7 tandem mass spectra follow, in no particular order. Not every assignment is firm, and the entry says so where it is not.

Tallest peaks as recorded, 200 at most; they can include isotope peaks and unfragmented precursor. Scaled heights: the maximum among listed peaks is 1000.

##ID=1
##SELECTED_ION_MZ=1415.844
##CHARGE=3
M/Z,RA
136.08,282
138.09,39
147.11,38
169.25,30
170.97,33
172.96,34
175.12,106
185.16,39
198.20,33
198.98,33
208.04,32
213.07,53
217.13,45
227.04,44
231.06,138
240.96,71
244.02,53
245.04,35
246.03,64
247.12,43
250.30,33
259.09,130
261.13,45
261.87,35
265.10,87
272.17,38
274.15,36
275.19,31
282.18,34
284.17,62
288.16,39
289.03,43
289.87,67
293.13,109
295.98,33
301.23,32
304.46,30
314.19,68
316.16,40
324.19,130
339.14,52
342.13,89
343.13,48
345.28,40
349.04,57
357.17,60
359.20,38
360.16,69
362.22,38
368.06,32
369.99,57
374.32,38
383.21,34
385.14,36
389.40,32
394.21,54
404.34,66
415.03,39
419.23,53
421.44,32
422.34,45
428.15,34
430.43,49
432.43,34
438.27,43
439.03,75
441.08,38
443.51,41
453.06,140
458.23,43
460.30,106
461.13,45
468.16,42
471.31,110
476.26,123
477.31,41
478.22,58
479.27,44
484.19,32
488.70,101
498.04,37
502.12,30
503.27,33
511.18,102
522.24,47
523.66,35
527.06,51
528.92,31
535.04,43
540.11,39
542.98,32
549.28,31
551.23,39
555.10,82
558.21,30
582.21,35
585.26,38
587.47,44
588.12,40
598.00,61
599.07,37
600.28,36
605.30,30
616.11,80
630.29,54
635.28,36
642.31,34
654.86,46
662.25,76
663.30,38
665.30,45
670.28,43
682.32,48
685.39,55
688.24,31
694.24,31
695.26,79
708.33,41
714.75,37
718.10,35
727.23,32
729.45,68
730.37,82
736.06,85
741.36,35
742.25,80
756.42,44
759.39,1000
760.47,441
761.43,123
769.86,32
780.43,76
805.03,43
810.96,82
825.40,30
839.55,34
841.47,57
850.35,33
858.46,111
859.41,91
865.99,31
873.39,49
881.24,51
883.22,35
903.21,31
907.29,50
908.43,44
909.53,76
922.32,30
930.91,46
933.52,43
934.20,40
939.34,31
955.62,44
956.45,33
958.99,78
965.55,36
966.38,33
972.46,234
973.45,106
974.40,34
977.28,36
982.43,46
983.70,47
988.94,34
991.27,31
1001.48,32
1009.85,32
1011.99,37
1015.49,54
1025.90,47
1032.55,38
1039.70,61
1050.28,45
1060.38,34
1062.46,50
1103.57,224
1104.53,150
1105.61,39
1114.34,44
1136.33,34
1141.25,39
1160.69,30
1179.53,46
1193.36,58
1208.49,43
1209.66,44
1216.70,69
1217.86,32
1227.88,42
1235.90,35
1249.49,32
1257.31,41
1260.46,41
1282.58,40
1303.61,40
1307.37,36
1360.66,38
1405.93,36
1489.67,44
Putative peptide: no confident match

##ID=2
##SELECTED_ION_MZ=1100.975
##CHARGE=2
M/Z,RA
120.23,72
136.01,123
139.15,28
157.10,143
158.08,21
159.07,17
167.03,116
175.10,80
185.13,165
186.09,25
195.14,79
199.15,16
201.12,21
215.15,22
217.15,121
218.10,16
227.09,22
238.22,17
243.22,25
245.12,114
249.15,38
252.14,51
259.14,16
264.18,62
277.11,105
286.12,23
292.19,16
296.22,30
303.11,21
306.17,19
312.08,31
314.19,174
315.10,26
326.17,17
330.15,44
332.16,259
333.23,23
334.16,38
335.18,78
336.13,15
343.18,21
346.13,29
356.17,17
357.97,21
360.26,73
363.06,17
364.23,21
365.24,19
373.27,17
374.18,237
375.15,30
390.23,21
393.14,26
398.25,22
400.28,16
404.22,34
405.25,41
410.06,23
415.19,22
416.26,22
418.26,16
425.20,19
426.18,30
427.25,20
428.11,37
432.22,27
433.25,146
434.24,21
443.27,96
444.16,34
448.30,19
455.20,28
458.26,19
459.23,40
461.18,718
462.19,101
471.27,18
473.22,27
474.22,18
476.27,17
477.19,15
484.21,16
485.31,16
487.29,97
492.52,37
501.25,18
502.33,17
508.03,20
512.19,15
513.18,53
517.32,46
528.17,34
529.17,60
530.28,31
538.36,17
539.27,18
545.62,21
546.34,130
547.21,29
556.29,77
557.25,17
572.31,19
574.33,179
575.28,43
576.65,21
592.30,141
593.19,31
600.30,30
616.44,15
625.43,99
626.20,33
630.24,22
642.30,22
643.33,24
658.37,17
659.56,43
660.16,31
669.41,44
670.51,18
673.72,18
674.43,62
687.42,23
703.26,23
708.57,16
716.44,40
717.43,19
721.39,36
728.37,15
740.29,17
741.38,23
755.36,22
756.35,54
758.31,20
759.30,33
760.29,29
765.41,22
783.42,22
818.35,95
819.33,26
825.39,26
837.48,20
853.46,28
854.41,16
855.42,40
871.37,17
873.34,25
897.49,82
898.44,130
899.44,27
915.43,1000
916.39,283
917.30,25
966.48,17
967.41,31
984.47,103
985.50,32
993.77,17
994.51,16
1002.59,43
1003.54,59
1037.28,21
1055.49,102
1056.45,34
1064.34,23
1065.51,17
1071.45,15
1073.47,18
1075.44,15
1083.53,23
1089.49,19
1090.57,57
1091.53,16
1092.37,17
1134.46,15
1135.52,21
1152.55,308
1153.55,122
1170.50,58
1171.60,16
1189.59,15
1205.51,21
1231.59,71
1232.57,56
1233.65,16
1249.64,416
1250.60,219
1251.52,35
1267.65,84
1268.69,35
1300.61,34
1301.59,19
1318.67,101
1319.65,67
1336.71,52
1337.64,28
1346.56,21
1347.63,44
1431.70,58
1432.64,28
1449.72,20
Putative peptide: SPFEIIS(+79.97)PPAS(+79.97)PPEMTGQR, probability 80%; alternatively S(+79.97)PFEIISPPAS(+79.97)PPEMTGQR, probability 15%
The peaks do not settle the modification site.
Peak labels, taking the likeliest candidate: 157.10 a2 or y1-H2O; 167.03 b2-H2O; 175.10 y1; 185.13 b2; 286.12 y2-NH3; 303.11 y2; 314.19 b3-H2O; 332.16 b3; 343.18 y3-NH3; 360.26 y3; 433.25 a4; 443.27 y4-H2O or b4-H2O; 461.18 b4 or y4; 546.34 a5; 556.29 b5-H2O; 557.25 b5-H2O M+1; 574.33 b5; 592.30 y5; 593.19 y5 M+1; 625.43 y12-H3PO4(2+); 669.41 b6-H2O; 670.51 b6-H2O M+1; 687.42 b6; 721.39 y6; 756.35 b7-H3PO4; 818.35 y7; 819.33 y7 M+1; 853.46 b8-H3PO4; 897.49 y8-H2O; 898.44 y8-NH3; 899.44 y8-NH3 M+1; 915.43 y8; 916.39 y8 M+1; 984.47 y9-H3PO4; 985.50 y9-H3PO4 M+1; 1055.49 y10-H3PO4; 1056.45 y10-H3PO4 M+1; 1135.52 y10-H2O; 1152.55 y11-H3PO4; 1249.64 y12-H3PO4; 1347.63 y12

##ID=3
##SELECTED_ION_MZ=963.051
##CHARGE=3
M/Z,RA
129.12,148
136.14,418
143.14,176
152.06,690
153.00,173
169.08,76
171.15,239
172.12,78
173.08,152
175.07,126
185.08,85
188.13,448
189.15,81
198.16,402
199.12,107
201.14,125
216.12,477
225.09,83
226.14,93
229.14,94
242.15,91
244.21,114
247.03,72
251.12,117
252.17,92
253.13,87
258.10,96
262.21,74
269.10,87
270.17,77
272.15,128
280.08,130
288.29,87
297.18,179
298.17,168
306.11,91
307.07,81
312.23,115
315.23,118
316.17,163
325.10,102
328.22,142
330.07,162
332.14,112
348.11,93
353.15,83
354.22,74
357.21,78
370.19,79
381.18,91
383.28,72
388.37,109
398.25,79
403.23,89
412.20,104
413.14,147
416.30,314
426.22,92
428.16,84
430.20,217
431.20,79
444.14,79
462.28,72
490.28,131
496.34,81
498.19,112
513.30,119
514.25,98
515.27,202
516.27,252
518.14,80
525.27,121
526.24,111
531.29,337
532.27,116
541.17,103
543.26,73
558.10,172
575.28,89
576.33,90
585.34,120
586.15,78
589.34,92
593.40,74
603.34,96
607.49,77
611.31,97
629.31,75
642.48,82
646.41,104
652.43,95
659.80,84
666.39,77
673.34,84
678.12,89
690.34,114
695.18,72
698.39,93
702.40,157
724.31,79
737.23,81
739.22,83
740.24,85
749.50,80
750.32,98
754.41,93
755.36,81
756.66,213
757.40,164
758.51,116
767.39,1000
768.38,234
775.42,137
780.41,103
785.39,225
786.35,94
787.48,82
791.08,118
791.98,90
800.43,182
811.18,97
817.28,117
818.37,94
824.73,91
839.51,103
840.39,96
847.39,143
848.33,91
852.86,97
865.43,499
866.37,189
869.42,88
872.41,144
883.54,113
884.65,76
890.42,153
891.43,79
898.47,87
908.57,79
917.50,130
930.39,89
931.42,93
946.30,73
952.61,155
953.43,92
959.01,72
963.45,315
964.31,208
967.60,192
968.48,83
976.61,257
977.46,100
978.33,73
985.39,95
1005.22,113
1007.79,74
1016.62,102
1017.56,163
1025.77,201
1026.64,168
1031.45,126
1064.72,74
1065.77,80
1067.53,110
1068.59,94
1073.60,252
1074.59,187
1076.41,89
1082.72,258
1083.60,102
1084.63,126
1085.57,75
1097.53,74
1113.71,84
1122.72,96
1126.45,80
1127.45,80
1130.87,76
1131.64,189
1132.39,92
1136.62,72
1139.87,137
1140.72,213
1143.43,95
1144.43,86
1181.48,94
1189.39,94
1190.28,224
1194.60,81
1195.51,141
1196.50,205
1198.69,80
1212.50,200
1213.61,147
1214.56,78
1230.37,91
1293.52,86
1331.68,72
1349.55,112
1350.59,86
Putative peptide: NTVDLVNTHHLHS(+79.97)S(+79.97)S(+79.97)DDEDDRLK, probability 95%
Peak labels: 129.12 y1-H2O; 188.13 a2; 198.16 b2-H2O; 216.12 b2; 242.15 y2-H2O; 297.18 b3-H2O; 315.23 b3; 398.25 y3-H2O; 412.20 b4-H2O; 413.14 b4-NH3; 416.30 y3; 430.20 b4; 431.20 b4 M+1; 513.30 y4-H2O; 525.27 b5-H2O; 531.29 y4; 532.27 y4 M+1; 543.26 b5; 629.31 y5-NH3; 646.41 y5; 757.40 y6-H2O; 775.42 y6; 872.41 y7-H2O; 890.42 y7; 891.43 y7 M+1; 1131.64 b10

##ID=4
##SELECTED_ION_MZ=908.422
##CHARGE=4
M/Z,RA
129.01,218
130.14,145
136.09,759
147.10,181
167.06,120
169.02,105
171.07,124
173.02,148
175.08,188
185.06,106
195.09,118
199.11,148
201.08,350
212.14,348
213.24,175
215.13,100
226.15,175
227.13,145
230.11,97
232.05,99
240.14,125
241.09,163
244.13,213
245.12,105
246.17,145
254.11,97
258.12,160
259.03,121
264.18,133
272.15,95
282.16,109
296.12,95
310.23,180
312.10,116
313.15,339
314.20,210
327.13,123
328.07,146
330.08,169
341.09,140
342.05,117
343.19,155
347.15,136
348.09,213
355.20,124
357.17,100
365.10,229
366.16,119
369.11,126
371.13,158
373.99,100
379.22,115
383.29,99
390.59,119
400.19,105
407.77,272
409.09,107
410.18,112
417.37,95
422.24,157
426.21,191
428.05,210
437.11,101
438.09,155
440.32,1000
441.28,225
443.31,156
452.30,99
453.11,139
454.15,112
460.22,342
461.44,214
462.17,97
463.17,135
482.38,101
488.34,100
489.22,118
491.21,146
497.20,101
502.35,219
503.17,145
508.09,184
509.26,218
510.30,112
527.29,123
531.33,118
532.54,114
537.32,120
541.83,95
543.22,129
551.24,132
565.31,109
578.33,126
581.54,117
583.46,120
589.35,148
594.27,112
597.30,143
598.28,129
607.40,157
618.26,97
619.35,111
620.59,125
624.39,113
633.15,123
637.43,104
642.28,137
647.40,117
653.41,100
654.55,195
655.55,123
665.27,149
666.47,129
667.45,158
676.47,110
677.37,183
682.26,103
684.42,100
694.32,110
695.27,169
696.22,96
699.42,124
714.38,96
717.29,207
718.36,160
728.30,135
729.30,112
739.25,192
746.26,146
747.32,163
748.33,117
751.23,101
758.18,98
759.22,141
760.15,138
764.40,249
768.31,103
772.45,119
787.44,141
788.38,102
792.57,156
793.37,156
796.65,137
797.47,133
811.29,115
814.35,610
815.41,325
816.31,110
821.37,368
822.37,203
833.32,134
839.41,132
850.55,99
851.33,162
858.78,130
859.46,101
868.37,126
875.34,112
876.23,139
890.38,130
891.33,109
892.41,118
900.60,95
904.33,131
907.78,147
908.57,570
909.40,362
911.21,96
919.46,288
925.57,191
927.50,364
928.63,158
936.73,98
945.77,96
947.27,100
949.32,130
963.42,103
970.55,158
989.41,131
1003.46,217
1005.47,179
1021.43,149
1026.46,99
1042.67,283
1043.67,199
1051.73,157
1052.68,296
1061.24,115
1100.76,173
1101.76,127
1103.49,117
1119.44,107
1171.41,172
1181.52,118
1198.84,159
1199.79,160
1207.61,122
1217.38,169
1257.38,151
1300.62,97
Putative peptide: EKS(+79.97)PPDQSAVPNTPPST(+79.97)PVKLEEDLPQEPTSR, probability 30%; alternatively EKSPPDQS(+79.97)AVPNTPPST(+79.97)PVKLEEDLPQEPTSR, probability 20%; alternatively EKS(+79.97)PPDQSAVPNTPPS(+79.97)TPVKLEEDLPQEPTSR, probability 10%; alternatively EKS(+79.97)PPDQSAVPNT(+79.97)PPSTPVKLEEDLPQEPTSR, probability 10%; alternatively another sequence or form, probability 30%
The peaks do not settle the modification site.
Peak labels, taking the likeliest candidate: 175.08 y1; 258.12 b2; 460.22 y4; 589.35 y5; 717.29 y6; 764.40 b7-H3PO4 or b15-H3PO4(2+); 814.35 y7; 815.41 y7 M+1; 927.50 y8; 928.63 y8 M+1; 949.32 b8; 1119.44 b10; 1171.41 y10; 1300.62 y11

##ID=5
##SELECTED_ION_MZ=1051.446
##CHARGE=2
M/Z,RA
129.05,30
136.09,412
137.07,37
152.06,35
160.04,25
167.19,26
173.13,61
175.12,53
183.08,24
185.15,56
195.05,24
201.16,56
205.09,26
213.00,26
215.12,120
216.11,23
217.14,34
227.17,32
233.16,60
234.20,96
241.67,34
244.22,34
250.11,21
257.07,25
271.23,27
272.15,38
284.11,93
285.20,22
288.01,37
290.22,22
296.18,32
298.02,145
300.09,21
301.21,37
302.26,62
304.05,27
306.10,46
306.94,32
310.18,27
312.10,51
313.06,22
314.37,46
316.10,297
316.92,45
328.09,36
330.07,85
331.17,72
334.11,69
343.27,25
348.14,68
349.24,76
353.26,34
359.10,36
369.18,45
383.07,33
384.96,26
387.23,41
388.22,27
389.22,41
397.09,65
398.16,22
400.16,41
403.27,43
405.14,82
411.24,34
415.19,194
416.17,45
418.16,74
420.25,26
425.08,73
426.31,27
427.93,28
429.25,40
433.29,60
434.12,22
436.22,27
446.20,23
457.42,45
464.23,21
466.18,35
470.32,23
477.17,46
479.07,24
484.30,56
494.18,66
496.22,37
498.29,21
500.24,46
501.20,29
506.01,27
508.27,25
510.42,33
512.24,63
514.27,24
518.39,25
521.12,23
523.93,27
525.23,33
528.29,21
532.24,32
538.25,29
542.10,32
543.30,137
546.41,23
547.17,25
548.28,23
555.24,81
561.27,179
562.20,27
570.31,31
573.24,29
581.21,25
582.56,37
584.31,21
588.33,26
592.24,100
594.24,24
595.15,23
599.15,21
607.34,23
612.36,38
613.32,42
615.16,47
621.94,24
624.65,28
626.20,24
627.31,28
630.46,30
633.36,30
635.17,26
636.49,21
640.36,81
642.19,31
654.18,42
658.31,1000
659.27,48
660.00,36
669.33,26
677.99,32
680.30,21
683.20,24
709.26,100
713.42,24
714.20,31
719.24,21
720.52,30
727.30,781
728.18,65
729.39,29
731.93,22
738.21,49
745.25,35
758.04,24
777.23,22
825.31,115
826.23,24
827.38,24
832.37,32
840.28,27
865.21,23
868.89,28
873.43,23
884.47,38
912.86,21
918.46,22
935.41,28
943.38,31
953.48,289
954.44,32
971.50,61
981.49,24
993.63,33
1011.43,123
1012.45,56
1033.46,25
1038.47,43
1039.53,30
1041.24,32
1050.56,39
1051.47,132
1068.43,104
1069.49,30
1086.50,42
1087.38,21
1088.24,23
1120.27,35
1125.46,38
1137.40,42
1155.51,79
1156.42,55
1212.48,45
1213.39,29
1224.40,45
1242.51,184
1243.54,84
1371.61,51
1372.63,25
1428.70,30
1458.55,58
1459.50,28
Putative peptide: MTTVLSESSGPSNASHS(+79.97)SSR, probability 35%; alternatively MTTVLSESSGPSNASHSSS(+79.97)R, probability 30%; alternatively MTTVLSESSGPSNAS(+79.97)HSSSR, probability 15%; alternatively MTTVLSESSGPSNASHSS(+79.97)SR, probability 10%
The peaks do not settle the modification site.
Peak labels, taking the likeliest candidate: 175.12 y1; 205.09 a2; 215.12 b2-H2O; 233.16 b2; 306.10 a3; 316.10 b3-H2O; 334.11 b3; 349.24 y3; 405.14 a4; 415.19 b4-H2O; 416.17 b4-H2O M+1; 418.16 y4-H3PO4; 433.29 b4; 434.12 b4 M+1; 528.29 b5-H2O; 555.24 y5-H3PO4 or y10(2+); 633.36 b6; 713.42 y7-H3PO4; 918.46 b9-H2O; 1011.43 y10-H3PO4; 1068.43 y11-H3PO4; 1069.49 y11-H3PO4 M+1; 1155.51 y12-H3PO4; 1156.42 y12-H3PO4 M+1; 1242.51 y13-H3PO4; 1243.54 y13-H3PO4 M+1; 1371.61 y14-H3PO4; 1372.63 y14-H3PO4 M+1; 1458.55 y15-H3PO4; 1459.50 y15-H3PO4 M+1

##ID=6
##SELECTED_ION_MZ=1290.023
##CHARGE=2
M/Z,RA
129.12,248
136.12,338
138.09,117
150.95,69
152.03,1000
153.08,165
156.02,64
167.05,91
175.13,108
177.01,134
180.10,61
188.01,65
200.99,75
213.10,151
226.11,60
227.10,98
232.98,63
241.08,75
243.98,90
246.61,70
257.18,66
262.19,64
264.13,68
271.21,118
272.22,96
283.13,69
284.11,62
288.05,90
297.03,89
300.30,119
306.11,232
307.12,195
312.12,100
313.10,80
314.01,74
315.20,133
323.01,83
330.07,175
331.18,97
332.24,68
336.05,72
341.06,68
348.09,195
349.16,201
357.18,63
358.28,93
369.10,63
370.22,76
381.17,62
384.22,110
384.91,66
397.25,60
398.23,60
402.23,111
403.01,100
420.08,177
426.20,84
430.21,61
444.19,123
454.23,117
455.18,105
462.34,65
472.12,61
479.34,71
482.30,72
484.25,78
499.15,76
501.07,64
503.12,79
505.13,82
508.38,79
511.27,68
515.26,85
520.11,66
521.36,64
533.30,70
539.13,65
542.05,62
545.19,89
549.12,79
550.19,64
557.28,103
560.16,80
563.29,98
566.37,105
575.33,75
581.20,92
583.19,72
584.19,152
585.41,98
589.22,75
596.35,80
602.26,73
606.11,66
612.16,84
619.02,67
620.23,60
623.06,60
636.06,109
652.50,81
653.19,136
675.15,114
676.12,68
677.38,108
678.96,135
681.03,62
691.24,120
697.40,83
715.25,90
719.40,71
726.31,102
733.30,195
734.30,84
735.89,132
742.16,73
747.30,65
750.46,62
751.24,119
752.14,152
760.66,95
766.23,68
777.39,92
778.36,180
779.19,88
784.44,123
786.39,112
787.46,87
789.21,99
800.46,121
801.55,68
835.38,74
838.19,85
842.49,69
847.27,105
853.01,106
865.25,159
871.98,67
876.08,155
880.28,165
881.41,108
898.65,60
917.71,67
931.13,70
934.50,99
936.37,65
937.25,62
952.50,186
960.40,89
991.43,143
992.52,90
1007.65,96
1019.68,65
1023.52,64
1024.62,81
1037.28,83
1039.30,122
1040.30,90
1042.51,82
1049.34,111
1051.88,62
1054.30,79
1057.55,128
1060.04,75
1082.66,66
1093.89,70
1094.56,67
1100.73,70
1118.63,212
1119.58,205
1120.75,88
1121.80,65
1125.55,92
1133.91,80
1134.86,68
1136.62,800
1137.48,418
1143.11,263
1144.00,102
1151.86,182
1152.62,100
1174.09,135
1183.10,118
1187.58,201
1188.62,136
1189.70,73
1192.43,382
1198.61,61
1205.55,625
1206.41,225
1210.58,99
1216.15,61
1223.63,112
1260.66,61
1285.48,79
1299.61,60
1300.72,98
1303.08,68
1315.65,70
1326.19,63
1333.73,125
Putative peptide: S(+79.97)NST(+79.97)ETLSPAKS(+79.97)PSSSTGSIASSR, probability 90%
Peak labels: 175.13 y1; 262.19 y2; 264.13 b2-H2O; 271.21 b3-H3PO4; 341.06 a3; 349.16 y3; 369.10 b3; 402.23 y4-H2O; 420.08 y4; 533.30 y5; 581.20 b5-H3PO4; 602.26 y6-H2O; 677.38 y7; 678.96 b5; 752.14 a6 or y15(2+); 778.36 y8; 779.19 y8 M+1; 865.25 a7 or y9; 876.08 b7-NH3; 952.50 y10; 1039.30 y11; 1040.30 y11 M+1; 1049.34 a9; 1136.62 y12; 1137.48 y12 M+1; 1205.55 y13-H3PO4; 1206.41 y13-H3PO4 M+1; 1285.48 y13-H2O; 1333.73 y14-H3PO4

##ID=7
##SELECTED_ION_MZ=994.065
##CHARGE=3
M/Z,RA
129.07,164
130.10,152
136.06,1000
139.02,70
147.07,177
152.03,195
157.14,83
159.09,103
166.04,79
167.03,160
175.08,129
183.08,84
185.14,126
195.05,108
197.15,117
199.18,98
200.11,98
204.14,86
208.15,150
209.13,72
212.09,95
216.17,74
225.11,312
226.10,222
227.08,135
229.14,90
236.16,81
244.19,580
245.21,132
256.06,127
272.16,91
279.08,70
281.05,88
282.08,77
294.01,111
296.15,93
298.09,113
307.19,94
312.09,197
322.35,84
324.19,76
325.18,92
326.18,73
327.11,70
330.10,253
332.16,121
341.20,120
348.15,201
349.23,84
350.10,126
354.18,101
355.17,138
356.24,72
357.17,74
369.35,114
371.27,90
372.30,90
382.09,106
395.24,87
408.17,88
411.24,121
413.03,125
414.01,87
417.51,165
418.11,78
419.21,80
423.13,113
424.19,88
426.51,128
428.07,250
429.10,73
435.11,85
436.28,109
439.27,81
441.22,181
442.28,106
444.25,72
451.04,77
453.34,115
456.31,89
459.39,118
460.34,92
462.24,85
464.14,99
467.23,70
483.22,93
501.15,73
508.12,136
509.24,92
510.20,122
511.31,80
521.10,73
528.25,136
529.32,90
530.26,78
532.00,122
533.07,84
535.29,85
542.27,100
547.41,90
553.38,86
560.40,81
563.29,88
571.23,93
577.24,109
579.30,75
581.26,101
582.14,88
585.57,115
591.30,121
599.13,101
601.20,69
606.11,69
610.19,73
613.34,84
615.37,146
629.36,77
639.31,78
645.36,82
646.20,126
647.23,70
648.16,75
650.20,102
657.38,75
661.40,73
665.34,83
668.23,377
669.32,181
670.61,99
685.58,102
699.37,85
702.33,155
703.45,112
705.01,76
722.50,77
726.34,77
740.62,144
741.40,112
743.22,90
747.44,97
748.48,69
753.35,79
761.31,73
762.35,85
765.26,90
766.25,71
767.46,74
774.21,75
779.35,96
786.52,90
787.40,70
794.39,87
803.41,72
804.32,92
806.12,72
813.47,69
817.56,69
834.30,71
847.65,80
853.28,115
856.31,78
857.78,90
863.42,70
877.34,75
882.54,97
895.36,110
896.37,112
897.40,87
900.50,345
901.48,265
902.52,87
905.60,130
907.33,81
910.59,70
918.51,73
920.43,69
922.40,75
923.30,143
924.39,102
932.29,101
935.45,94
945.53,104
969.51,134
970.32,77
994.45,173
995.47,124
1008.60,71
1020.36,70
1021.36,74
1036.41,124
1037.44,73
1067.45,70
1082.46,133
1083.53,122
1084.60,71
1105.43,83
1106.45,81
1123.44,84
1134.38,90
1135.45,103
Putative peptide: SHS(+79.97)ESASPSALS(+79.97)SSPNNLS(+79.97)PTGWSQPK, probability 40%; alternatively SHSESAS(+79.97)PSALS(+79.97)SSPNNLSPT(+79.97)GWSQPK, probability 30%; alternatively SHSESASPSALS(+79.97)SS(+79.97)PNNLSPT(+79.97)GWSQPK, probability 10%; alternatively SHSESASPS(+79.97)ALS(+79.97)SSPNNLSPT(+79.97)GWSQPK, probability 10%
The peaks do not settle the modification site.
Peak labels, taking the likeliest candidate: 129.07 y1-H2O; 147.07 y1; 159.09 W immonium; 197.15 a2; 225.11 b2; 244.19 y2; 354.18 y3-H2O; 372.30 y3; 423.13 b4-H3PO4; 441.22 y4-H2O; 510.20 b5-H3PO4; 521.10 b4; 581.26 b6-H3PO4; 645.36 y5; 668.23 b7-H3PO4; 669.32 b7-H3PO4 M+1; 702.33 y6; 753.35 y13(2+); 803.41 y7; 863.42 b8; 900.50 y8; 932.29 b9-H2O; 969.51 y9-H3PO4; 970.32 y9-H3PO4 M+1; 1021.36 b10; 1067.45 y9; 1134.38 b11

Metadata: Derived from Mus musculus. Spectrometer: Orbitrap Fusion Lumos. The fragment scans are low resolution (about ±0.5 m/z).